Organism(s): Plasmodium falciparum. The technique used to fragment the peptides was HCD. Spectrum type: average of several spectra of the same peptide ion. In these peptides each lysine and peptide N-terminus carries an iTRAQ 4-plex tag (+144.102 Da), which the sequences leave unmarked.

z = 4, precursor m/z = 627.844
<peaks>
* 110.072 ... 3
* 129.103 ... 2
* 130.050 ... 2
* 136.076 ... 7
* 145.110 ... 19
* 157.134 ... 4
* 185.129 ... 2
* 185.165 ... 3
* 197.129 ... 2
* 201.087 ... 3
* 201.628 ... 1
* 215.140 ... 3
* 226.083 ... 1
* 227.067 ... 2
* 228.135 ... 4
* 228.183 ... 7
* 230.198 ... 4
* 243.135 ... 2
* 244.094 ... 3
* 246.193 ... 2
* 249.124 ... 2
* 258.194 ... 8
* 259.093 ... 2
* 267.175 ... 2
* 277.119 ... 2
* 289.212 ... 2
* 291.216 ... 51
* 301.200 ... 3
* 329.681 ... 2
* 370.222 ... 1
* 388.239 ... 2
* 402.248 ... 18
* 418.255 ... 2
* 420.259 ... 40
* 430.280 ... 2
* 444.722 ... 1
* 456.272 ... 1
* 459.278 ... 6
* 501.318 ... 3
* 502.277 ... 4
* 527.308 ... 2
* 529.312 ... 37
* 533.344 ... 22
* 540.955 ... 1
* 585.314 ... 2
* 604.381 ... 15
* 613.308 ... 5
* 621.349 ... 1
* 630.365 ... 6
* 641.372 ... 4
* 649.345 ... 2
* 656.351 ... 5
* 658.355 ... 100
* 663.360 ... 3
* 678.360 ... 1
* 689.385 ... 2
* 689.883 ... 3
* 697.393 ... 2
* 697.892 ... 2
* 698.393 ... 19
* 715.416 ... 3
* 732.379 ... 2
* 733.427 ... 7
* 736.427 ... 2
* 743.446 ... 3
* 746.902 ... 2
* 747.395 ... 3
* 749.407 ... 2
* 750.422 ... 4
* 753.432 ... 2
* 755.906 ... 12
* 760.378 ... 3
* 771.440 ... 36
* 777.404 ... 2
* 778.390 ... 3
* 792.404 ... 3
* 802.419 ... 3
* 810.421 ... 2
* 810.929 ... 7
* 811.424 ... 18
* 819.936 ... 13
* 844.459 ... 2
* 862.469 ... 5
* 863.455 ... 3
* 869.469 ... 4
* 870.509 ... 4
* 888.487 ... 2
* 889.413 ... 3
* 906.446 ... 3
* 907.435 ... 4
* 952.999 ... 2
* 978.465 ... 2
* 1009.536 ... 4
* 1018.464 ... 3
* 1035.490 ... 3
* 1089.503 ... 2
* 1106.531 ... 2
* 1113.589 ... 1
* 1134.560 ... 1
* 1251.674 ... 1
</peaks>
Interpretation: IEAAELVQDNKFEEALEK - 99%
Molecular formula: C103[13C]9H182N25[15N]3O36
Order taken from the database: E2-A4
Fragment ions:
| m/z | ion |
|---|---|
| 291.216 | y1 |
| 420.259 | y2 |
| 533.344 | y3 |
| 267.175 | y3++ |
| 604.381 | y4 |
| 733.427 | y5 |
| 862.469 | y6 |
| 1009.536 | y7 |
| 641.372 | y8++ |
| 698.393 | y9++ |
| 755.906 | y10++ |
| 819.936 | y11++ |
| 869.469 | y12++ |
| 258.194 | b1 |
| 529.312 | b4 |
| 658.355 | b5 |
| 771.440 | b6 |
| 870.509 | b7 |
| 1113.589 | b9 |
| 750.422 | b11++ |
| 952.999 | b14++ |
| 402.248 | y2-H2O |
| 201.628 | y2-H2O++ |
| 715.416 | y5-H2O |
| 844.459 | y6-H2O |
| 689.385 | y9-H2O++ |
| 689.883 | y9-NH3++ |
| 746.902 | y10-H2O++ |
| 747.395 | y10-NH3++ |
| 810.929 | y11-H2O++ |
| 811.424 | y11-NH3++ |
| 753.432 | b6-H2O |
| 230.198 | a1 |
| 430.280 | a3 |
| 501.318 | a4 |
| 630.365 | a5 |
| 743.446 | a6 |
| 157.134 | AL-CO internal |
| 185.129 | AL internal |
| 201.087 | EA internal |
| 215.140 | EL-CO internal |
| 228.135 | VQ internal |
| 243.135 | EL internal |
| 244.094 | QD internal |
| 249.124 | FE-CO internal |
| 259.093 | EE internal |
| 277.119 | FE internal |
| 502.277 | DNK internal |
| 649.345 | DNKF internal |
| 663.360 | NKFE internal |
| 678.360 | KFEE internal |
| 145.110 | cleaved tag |